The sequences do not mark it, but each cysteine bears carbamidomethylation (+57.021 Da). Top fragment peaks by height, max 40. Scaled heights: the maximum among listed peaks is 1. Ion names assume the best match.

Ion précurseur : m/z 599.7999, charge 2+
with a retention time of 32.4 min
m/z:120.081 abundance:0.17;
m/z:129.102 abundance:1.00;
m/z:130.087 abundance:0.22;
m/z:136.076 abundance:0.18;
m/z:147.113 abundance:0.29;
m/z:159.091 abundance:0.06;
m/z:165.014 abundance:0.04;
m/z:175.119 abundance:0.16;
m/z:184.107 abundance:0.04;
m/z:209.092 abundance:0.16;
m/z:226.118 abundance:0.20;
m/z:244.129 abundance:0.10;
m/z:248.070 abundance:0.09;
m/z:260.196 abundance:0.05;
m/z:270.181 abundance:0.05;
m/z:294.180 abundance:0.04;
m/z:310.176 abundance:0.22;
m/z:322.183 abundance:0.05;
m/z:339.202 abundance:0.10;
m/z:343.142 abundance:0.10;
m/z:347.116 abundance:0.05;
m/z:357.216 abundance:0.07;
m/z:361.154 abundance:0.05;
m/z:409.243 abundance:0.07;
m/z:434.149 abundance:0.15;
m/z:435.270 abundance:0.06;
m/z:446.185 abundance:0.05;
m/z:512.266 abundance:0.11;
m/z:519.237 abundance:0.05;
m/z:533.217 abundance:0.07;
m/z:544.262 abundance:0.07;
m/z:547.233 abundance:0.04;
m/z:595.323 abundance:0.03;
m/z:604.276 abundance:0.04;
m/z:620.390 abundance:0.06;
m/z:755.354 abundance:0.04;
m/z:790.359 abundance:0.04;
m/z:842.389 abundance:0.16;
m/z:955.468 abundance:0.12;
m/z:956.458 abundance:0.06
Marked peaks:
- 129.10: y1-H2O
- 130.09: y1-NH3
- 136.08: Y immonium
- 147.11: y1
- 159.09: W immonium
- 226.12: b2-H2O
- 244.13: b2
- 248.07: internal SC
- 310.18: y2
- 339.20: b3-H2O
- 343.14: internal LSC-H2O
- 347.12: internal CW
- 357.22: b3
- 361.15: internal LSC
- 409.24: y3
- 434.15: internal SCW
- 446.19: internal CWV
- 533.22: internal SCWV
- 547.23: internal LSCW
- 595.32: y4
- 604.28: b5
- 755.35: y5
- 790.36: b6
- 842.39: y6
- 955.47: y7
Candidate: DKLSCWVYK
ID confidence: high
Modified residues: only the fixed ones | Mass error: +0.0 ppm | Explained intensity: 76% | Bond coverage: 7 of 8 | Precursor neutral mass: 1197.585 Da

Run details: Conditions of this sample: run type: standard. Frag. method: HCD. These are synthetic peptides, not a digest.